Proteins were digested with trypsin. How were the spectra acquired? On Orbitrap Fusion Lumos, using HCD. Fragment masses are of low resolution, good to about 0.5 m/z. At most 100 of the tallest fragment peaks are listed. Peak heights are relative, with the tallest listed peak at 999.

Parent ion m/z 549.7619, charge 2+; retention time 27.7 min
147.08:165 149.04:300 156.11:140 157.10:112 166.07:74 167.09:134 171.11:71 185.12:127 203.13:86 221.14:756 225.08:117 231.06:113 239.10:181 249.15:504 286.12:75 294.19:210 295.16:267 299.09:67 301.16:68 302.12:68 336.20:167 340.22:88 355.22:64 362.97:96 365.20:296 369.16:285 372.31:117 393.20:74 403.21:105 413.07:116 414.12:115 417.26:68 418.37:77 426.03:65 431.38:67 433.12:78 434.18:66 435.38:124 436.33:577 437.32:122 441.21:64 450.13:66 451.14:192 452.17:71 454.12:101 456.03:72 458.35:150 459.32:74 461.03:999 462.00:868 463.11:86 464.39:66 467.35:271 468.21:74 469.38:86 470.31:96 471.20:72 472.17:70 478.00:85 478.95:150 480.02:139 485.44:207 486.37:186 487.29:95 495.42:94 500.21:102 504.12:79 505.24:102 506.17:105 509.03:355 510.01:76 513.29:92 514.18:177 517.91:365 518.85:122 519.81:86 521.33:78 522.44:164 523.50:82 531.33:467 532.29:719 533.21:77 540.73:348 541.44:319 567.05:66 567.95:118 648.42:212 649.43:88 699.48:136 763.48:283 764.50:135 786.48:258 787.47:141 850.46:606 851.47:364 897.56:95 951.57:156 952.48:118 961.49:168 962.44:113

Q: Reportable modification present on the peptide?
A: Yes - oxidation on M1 and oxidation on M9.

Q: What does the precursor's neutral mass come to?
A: Taking the proton mass 1.00728 off the m/z and then multiplying by 2 gives 1097.509 Da.

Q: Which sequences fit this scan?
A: M[Oxidation]TSDVLAAM[Oxidation]K
Probability correct: 99%

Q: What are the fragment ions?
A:
ion	m/z
y1	147.08
y2	294.19
y3	365.20
y4	436.33
y6	648.42
y7	763.48
y8	850.46
y9	951.57
b2	249.15
b3	336.20
b4	451.14
b2-H2O	231.06
b4-H2O	433.12
a2	221.14
b5-H2O or y5-NH3	532.29
parent-H2O^2	540.73
y4 M+1	437.32
b4 M+1	452.17
y6 M+1	649.43
y7 M+1	764.50
y8 M+1	851.47

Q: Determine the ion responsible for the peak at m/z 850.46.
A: m/z 850.46 represents y8, namely the last 8 residues (SDVLAAMK), charge 1+.

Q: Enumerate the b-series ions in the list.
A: b2, b3 and b4.

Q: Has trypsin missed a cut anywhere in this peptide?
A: None were missed.